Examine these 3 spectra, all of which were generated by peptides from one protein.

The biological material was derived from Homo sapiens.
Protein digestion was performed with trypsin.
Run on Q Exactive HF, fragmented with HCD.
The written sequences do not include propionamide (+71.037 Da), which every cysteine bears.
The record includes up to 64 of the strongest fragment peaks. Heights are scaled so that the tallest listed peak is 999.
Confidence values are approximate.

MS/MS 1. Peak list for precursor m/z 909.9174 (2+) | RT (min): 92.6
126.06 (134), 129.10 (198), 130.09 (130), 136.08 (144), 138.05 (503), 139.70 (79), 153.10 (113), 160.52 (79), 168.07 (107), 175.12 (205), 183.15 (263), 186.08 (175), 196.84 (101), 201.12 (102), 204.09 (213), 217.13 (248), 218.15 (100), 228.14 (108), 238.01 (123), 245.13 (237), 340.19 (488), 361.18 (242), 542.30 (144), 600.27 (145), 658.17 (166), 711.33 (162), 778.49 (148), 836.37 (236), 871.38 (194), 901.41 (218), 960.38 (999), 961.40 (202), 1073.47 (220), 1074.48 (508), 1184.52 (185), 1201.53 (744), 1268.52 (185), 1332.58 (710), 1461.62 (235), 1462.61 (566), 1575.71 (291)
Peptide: FPLEMQIYCFDADR
ID confidence: secure, 99%
Could also be: none
Fragment matches: {"175.12": "y1", "361.18": "y3", "960.38": "y7", "1073.47": "y8", "1201.53": "y9", "1332.58": "y10", "1461.62": "y11", "836.37": "y13²⁺", "245.13": "b2", "1184.52": "y9-NH3", "217.13": "a2", "901.41": "precursor-NH3²⁺", "340.19": "int. PLE", "136.08": "immonium Y"}

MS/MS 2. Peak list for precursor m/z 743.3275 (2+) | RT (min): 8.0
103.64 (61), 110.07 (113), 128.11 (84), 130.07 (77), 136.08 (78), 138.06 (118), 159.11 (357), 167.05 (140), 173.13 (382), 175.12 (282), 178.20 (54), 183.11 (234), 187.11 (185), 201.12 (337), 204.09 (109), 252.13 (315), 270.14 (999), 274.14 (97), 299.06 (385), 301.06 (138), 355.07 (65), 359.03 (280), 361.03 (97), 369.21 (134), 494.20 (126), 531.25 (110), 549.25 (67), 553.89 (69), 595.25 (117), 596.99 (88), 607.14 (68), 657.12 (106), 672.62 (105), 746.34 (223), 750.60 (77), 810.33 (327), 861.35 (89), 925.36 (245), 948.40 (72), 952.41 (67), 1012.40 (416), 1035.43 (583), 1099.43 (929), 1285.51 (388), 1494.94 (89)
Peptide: VTSVSSDSQTGM(+15.99)DR
ID confidence: secure, 99%
Could also be: none
Fragment matches: {"175.12": "y1", "494.20": "y4", "595.25": "y5", "810.33": "y7", "925.36": "y8", "1012.40": "y9", "1099.43": "y10", "1285.51": "y12", "201.12": "b2", "531.25": "y5-CH4SO", "746.34": "y7-CH4SO", "948.40": "y9-CH4SO", "1035.43": "y10-CH4SO", "183.11": "b2-H2O", "270.14": "b3-H2O", "369.21": "b4-H2O", "173.13": "a2", "159.11": "int. SV-CO", "187.11": "int. SV", "274.14": "int. SVS"}

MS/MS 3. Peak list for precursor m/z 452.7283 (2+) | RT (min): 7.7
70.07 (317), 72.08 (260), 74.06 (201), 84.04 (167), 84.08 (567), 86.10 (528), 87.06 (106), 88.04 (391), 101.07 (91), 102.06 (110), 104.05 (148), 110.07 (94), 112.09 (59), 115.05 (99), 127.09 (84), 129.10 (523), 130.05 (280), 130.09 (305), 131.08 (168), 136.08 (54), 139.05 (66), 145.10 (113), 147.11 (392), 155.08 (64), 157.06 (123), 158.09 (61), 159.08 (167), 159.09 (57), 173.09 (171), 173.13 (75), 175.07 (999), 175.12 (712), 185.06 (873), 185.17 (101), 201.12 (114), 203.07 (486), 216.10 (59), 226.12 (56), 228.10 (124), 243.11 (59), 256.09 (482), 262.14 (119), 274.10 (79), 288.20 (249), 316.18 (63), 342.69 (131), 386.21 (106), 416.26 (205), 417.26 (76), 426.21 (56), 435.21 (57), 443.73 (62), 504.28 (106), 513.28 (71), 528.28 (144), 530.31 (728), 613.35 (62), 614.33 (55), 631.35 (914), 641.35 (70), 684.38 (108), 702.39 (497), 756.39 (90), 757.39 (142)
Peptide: DSATNQIR
ID confidence: secure, 99%
Could also be: none
Fragment matches: {"175.12": "y1", "288.20": "y2", "416.26": "y3", "530.31": "y4", "631.35": "y5", "316.18": "y5²⁺", "702.39": "y6", "203.07": "b2", "274.10": "b3", "158.09": "y1-NH3", "513.28": "y4-NH3", "614.33": "y5-NH3", "684.38": "y6-H2O", "342.69": "y6-H2O²⁺", "386.21": "y7-H2O²⁺", "185.06": "b2-H2O", "256.09": "b3-H2O", "88.04": "a1", "175.07": "a2", "131.08": "int. SA-CO", "145.10": "int. AT-CO", "155.08": "int. AT-H2O", "159.08": "int. SA", "173.09": "int. AT", "216.10": "int. TN", "243.11": "int. NQ", "74.06": "immonium T", "84.04": "immonium Q-NH3", "86.10": "immonium L/I", "87.06": "immonium N", "101.07": "immonium Q", "112.09": "immonium R-NH3"}

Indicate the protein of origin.
Receptor-type tyrosine-protein phosphatase zeta (PTPRZ1, P23471).